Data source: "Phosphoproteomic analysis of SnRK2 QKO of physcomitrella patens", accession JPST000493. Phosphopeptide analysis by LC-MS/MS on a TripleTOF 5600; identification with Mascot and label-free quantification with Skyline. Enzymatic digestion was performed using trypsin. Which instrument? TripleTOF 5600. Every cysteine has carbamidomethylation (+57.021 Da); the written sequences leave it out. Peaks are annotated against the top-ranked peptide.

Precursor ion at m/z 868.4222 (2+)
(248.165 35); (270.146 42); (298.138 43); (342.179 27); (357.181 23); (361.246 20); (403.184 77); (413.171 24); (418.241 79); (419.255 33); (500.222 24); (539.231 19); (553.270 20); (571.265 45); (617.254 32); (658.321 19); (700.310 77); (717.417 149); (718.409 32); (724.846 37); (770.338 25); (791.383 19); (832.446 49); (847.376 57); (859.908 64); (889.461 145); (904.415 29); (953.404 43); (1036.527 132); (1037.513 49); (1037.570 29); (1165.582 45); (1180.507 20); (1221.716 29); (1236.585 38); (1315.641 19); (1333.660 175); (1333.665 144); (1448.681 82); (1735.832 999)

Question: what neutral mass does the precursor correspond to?
Computed: 1734.830 Da. Method: (m/z − 1.00728) × 2.

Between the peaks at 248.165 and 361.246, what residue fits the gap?
For a gap of 113.081, the match is leucine or isoleucine (L/I), with residue mass 113.084.

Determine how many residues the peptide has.
17 residues.

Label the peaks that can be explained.
1735.832 prec, 717.417 y7, 889.461 y9, 1333.665 y13, 1036.527 y10, 1448.681 y14, 700.310 b7, 403.184 b4, 859.908 prec-NH3++, 847.376 b8, 832.446 y8, 571.265 b6, 1165.582 y11, 298.138 internal-PAE, 270.146 b3-H2O, 724.846 y14++, 248.165 y2, 617.254 internal-PAEFGD, 904.415 b9, 361.246 y3, 553.270 b6-H2O, 1315.641 y13-H2O, 658.321 y13-H2O++

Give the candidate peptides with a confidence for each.
SSLDPAEFGDPTSAITK (99%)

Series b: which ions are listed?
b4, b6, b7, b8 and b9.

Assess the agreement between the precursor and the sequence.
Error -0.8 ppm vs. calculated m/z 868.4229.

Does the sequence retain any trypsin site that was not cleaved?
No, none.

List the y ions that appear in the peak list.
y2, y3, y7, y8, y9, y10, y11, y13 and y14.